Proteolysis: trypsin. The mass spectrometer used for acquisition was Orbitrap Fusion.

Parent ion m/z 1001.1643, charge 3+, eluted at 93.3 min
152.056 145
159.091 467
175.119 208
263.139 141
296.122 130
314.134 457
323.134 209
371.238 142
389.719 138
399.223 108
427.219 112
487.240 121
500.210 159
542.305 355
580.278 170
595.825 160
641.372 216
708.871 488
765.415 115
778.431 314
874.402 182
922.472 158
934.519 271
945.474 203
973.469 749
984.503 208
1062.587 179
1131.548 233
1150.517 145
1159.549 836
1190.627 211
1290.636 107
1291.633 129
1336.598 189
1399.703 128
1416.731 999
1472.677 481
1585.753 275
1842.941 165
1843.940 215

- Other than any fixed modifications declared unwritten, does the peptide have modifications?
  Yes, this peptide has carbamidomethylation on C4 and carbamidomethylation on C7.

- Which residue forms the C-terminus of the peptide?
  It is arginine (R).

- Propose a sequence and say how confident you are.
  RVAC(cam)VAC(cam)GVWPTDLPEGAQGVHVGNPVR - very strong

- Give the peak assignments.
  - y14, 1416.731
- b10, 1159.549
- b9, 973.469
- y14²⁺, 708.871
- b13, 1472.677
- W immonium, 159.091
- int PTD, 314.134
- y5, 542.305
- y7, 778.431
- b14, 1585.753
- y9, 934.519
- a10, 1131.548
- y6, 641.372
- y18 isotope, 1843.940
- y12, 1190.627
- y1, 175.119
- a9, 945.474
- b8, 874.402
- y10, 1062.587
- b10²⁺, 580.278
- y18, 1842.941
- y12²⁺, 595.825
- int WPTD, 500.210
- y3, 371.238
- y5-NH3²⁺, 263.139
- y7²⁺, 389.719
- int PTD-H2O, 296.122
- y14-NH3, 1399.703
- b4, 487.240
- y15²⁺, 765.415
- int PTDL, 427.219

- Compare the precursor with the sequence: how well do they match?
  Compared with the calculated m/z (1001.1676), the error amounts to -3.3 ppm.

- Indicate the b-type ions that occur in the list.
  b4, b8, b9, b10, b13 and b14.